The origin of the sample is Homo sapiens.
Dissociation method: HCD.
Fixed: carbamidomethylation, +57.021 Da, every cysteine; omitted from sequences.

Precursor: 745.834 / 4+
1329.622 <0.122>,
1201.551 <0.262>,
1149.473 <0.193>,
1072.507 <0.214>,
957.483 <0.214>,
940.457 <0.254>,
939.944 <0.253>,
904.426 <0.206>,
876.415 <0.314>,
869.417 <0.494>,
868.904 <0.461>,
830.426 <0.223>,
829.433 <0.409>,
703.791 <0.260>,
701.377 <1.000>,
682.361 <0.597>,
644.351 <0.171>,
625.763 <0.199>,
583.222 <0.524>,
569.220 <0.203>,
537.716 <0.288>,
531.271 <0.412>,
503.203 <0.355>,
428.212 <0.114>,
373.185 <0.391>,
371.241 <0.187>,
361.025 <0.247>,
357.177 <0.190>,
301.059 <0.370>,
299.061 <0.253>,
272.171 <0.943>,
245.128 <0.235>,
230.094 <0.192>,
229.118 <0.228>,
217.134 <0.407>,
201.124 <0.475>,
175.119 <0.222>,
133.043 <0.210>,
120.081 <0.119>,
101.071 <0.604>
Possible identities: {"CPPGAHACGPCLQPFQEDQQGLCVPR via the M+1 peak": "90%"}
Modified residues: only the fixed ones
Molecular formula: C124H191N39O39S4
Explained intensity: 59%
Protein match: Neural proliferation differentiation and control protein 1 (NPDC1, Q9NQX5)
Protein positions: 56-81
Stretches of unproven order: C1-P10, L12-Q13, P14-F15
Ions assigned:
| m/z | ion |
|---|---|
| 701.377 | y6 |
| 272.171 | y2 |
| 101.071 | Imm-Q |
| 583.222 | b11²⁺ |
| 531.271 | y4 |
| 829.433 | y7 |
| 217.134 | internal PF-CO |
| 373.185 | internal QPF |
| 503.203 | b10²⁺ |
| 1201.551 | y10 |
| 703.791 | b13²⁺ |
| 940.457 | y8-NH3 |
| 245.128 | internal PF |
| 175.119 | y1 |
| 957.483 | y8 |
| 1072.507 | y9 |
| 133.043 | a1 |
| 230.094 | a2 |
| 371.241 | y3 |
| 644.351 | y5 |
| 1329.622 | y11 |
| 120.081 | Imm-F |